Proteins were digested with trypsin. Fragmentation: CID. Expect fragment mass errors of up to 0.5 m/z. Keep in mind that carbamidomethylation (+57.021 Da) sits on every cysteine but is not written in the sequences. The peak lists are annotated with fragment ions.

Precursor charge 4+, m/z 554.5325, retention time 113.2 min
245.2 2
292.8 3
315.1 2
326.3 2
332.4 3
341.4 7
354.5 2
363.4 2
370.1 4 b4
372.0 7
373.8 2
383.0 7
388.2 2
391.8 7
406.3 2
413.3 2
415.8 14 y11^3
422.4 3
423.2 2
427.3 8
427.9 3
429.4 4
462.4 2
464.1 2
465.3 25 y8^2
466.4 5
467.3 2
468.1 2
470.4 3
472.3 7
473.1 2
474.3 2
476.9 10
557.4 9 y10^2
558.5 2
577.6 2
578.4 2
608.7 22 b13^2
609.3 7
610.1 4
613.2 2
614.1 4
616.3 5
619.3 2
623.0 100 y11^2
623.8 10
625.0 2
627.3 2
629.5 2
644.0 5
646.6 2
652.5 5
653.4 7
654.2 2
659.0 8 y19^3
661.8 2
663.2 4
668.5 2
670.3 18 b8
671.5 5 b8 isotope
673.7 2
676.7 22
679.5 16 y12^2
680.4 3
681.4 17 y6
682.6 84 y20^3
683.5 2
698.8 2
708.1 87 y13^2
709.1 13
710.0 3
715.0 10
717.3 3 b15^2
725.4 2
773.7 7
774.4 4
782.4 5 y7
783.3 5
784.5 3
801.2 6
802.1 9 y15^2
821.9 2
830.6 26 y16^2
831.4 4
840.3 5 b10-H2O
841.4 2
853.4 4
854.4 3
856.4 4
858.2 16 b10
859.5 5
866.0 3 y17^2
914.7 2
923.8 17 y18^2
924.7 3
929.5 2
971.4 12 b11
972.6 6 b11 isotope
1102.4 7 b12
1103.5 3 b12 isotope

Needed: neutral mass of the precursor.
That works out to 2214.101 Da: (m/z − 1.00728) × 4.

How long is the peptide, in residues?
Residues: 22.

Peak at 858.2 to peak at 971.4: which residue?
The residue matching the gap of 113.2 is leucine or isoleucine (L/I), residue mass 113.1.

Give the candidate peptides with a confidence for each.
GIAQDAGGMGLMIAFTPHDGKK
P(correct): 99%

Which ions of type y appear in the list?
y6, y7, y8, y10, y11, y12, y13, y15, y16, y17, y18, y19 and y20.